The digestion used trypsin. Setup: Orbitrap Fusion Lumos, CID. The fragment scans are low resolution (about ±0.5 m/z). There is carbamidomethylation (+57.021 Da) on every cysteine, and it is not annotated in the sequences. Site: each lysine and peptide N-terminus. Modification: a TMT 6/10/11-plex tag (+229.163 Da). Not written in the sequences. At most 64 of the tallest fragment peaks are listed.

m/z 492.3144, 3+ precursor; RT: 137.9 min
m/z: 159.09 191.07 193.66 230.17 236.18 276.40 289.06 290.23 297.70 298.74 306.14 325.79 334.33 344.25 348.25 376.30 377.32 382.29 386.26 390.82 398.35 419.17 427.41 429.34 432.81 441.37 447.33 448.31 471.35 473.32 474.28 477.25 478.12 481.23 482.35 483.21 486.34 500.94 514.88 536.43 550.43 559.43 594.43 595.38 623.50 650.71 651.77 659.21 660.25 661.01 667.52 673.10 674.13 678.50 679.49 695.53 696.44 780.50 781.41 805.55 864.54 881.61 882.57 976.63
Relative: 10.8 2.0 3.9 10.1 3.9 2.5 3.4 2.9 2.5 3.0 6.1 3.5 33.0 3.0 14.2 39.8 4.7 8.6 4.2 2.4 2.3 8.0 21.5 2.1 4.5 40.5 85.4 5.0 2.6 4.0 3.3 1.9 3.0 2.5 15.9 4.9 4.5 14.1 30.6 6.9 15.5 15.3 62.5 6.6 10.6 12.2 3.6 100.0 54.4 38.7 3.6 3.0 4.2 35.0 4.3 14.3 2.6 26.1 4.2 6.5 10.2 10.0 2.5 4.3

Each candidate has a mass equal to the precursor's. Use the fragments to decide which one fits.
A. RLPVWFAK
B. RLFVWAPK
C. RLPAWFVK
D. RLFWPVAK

Which one? A, RLPVWFAK.

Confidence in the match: 99%
Fragment assignments: y1 (376.30); y2 (447.33); y3 (594.43); y3^2+ (297.70); y4 (780.50); y4^2+ (390.82); y6 (976.63); b1 (386.26); b1^2+ (193.66); b3^2+ (298.74); b4 (695.53); b4^2+ (348.25); b5 (881.61); b5^2+ (441.37); b6^2+ (514.88); b7^2+ (550.43); y2-H2O (429.34); b2-NH3 (482.35); b5-NH3 (864.54); a2 (471.35); imm(W) (159.09); y1 13C (377.32); y2 13C (448.31); b2-NH3 13C (483.21); y3 13C (595.38); b4 13C (696.44); y4 13C (781.41); b5 13C (882.57)